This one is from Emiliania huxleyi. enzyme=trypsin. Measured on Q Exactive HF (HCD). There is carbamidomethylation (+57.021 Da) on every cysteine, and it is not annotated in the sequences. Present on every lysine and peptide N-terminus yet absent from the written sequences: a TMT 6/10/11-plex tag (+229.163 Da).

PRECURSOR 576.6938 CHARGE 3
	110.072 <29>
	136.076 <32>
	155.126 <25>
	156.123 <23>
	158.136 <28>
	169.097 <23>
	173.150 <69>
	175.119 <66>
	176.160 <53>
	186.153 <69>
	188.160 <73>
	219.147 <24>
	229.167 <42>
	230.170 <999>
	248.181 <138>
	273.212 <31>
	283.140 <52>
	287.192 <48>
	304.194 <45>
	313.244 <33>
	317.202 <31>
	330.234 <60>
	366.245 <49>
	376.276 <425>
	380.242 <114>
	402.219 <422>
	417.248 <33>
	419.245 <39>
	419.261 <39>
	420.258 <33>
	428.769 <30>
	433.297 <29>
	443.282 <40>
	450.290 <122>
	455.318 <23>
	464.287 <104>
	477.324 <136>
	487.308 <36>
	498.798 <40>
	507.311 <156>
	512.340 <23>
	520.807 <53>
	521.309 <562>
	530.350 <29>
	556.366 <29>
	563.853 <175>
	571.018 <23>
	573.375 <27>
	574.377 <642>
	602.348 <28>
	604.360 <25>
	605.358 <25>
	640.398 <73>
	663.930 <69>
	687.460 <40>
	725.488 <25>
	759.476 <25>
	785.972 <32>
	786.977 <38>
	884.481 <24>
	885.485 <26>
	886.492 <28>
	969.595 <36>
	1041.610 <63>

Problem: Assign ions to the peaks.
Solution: y1+ 376.276, y2+ 477.324, y3+ 574.377, y4+ 687.460, y7+ 969.595, y8++ 663.930, b1+ 287.192, b2+ 402.219, b3+ 759.476, b3++ 380.242, b4++ 428.769, b5++ 464.287, b6+ 1041.610, b6++ 521.309, y3-H2O+ 556.366, b4-NH3++ 420.258, p-NH3+++ 571.018, int. PA 169.097, int. PAN 283.140, int. KP 455.318, int. KPAN 640.398, cleaved tag 230.170

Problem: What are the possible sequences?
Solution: GDKPANIPTK
Chance of being right: 99%
Lower-ranked matches: none close

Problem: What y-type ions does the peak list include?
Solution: y1, y2, y3, y4, y7 and y8.

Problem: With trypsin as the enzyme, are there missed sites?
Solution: Count: 0.

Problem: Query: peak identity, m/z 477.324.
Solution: At m/z 477.324 the ion is y2+, which denotes the last 2 residues (TK), charge 1+.

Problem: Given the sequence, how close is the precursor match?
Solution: Theoretical m/z 576.6923; mass error +2.6 ppm.